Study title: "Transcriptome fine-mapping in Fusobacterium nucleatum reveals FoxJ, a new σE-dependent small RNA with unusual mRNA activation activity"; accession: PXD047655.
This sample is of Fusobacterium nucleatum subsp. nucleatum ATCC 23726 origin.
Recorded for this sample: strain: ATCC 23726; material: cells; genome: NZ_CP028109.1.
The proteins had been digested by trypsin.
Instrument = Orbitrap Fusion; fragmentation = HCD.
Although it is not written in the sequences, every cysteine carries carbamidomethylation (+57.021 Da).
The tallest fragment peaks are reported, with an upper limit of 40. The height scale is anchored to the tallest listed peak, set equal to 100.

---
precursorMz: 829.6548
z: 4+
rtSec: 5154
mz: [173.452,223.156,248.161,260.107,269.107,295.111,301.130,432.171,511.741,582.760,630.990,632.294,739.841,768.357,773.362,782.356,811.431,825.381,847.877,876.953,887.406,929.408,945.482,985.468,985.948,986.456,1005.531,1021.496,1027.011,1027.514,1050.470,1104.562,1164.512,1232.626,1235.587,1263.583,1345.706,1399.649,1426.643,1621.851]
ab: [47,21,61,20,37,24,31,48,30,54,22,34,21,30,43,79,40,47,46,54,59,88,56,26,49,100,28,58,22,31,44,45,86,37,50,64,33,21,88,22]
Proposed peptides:
#1 MQLREDNYNVYHMYIIQTENRNELTK (secure)
Molecular formula: C143H223N41O46S2
Explained intensity: 80%
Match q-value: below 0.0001
Protein match: DegT/DnrJ/EryC1/StrS aminotransferase family protein (degT, D5RFH1)
Protein positions: 309-334
Observed mass: 3314.590 Da
Order not shown by the fragments: M1-Q2, L3-D6, T18-L24, T25-K26
Assigned peaks: 248.16 (y2); 260.11 (b2); 269.11 (int. HM); 295.11 (int. MY); 301.13 (int. YH); 432.17 (int. YHM); 582.76 (b9²⁺); 632.29 (b10²⁺); 773.36 (b6); 782.36 (b12²⁺); 811.43 (y13²⁺); 847.88 (b13²⁺); 876.95 (y14²⁺); 887.41 (b7); 929.41 (b14²⁺); 945.48 (y15²⁺); 985.95 (b15²⁺); 986.46 (b15²⁺ 13C); 1027.01 (y16²⁺); 1027.51 (y16²⁺ 13C); 1050.47 (b8); 1104.56 (y9); 1164.51 (b9); 1232.63 (y10); 1235.59 (a10); 1263.58 (b10); 1345.71 (y11); 1426.64 (b11); 1621.85 (y13)